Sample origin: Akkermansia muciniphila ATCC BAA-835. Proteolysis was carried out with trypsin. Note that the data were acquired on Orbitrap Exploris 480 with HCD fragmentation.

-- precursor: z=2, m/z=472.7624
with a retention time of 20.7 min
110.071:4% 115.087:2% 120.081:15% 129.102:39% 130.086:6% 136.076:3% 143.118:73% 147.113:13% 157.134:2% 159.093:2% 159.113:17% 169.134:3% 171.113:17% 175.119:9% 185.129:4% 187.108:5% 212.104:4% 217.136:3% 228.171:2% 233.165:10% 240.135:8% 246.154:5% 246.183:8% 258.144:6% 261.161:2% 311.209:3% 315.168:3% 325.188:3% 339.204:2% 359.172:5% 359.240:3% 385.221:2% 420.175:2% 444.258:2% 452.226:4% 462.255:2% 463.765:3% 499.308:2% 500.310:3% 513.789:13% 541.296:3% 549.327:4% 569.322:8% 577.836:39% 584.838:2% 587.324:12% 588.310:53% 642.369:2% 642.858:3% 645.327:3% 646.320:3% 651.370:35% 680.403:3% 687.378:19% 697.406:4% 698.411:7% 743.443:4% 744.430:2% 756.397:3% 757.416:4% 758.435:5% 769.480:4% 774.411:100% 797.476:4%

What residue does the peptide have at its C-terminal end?
Arginine [R].

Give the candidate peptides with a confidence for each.
1) GISVDNIAR (confidence 99%)

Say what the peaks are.
774.411 is y7, 143.118 is a2, 588.310 is y5, 687.378 is y6, 159.113 is int(SV-CO), 171.113 is b2, 175.119 is y1, 240.135 is b3-H2O, 258.144 is b3, 187.108 is int(SV), 246.154 is y2, 185.129 is int(IA), 359.240 is y3, 756.397 is y7-H2O, 157.134 is int(IA-CO), 339.204 is b4-H2O

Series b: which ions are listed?
b2 and b3.